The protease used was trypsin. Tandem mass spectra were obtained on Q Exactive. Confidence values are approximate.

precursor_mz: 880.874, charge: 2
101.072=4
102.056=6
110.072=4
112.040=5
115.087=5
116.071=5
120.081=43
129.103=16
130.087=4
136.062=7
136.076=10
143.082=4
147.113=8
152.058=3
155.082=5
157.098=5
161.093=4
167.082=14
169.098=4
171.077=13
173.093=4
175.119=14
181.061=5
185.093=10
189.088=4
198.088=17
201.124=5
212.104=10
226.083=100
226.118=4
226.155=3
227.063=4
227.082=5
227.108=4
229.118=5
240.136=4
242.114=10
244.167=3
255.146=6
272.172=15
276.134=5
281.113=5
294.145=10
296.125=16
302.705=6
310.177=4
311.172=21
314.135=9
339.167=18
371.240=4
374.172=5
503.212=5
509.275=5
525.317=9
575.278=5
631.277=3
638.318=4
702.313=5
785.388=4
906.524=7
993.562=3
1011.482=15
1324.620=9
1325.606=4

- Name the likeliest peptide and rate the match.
  (ac)-S(ph)NLPSEPEFEQAYK
Conf.: high, 99%

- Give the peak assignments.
  - 226.083: b2-H3PO4
- 120.081: Imm-F
- 339.167: b3-H3PO4
- 129.103: y1-H2O
- 296.125: internal-PSE-H2O
- 1011.482: y8
- 136.076: Imm-Y
- 1324.620: y11
- 314.135: internal-PSE
- 147.113: y1
- 102.056: Imm-E
- 509.275: y4
- 702.313: internal-PEFEQA
- 374.172: internal-PEF
- 130.087: y1-NH3
- 101.072: Imm-Q
- 310.177: y2
- 785.388: y6
- 638.318: y5
- 631.277: internal-PEFEQ

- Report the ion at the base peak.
  m/z 226.083 is labelled b2-H3PO4, which refers to the first 2 residues (SN), charge 1+ after loss of phosphoric acid.